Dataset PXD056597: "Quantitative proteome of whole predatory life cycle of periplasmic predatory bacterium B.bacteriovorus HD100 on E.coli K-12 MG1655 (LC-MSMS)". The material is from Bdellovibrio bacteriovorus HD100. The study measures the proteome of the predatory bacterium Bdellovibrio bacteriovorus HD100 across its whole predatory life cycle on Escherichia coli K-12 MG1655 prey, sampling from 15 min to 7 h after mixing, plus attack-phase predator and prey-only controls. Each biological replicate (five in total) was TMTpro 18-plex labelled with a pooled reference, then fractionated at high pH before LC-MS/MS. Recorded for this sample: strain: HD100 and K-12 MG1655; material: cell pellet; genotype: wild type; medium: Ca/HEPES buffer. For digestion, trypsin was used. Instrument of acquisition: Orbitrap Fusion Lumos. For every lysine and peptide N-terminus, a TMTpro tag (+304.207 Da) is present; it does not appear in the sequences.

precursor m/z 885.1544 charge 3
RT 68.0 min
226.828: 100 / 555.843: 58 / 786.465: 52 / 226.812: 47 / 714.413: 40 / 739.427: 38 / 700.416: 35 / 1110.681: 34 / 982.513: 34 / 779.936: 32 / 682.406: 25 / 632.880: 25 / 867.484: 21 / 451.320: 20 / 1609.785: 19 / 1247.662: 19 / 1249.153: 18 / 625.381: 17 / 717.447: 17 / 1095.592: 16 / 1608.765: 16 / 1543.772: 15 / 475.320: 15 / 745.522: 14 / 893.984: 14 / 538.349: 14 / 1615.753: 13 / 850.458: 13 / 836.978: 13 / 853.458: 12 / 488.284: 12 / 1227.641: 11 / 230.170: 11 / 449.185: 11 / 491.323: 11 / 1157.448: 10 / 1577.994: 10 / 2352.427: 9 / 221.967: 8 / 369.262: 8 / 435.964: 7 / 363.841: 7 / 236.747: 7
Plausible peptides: {"KMLEPGYMIDQGGSSK": "99%"}
Molecular formula: C98[13C]21H196N22[15N]6O34S2; Calculated mass: 2652.4437 Da; Mass error: -0.9 ppm; Explained intensity: 48%; Protein match: Acriflavin resistance protein (acrD, Q6MP63); Location: 843-858; Order not fixed by the main ion series: M2-L3, P5-G6
Fragment annotation:
| m/z | ion |
|---|---|
| 451.320 | y1 |
| 538.349 | y2 |
| 625.381 | y3 |
| 682.406 | y4 |
| 739.427 | y5 |
| 867.484 | y6 |
| 982.513 | y7 |
| 1095.592 | y8 |
| 1543.772 | y12 |
| 369.262 | b1++ |
| 491.323 | b3++ |
| 1110.681 | b4 |
| 555.843 | b4++ |
| 632.880 | b6++ |
| 714.413 | b7++ |
| 779.936 | b8++ |
| 893.984 | b10++ |
| 850.458 | y6-NH3 |
| 449.185 | int. PGYM |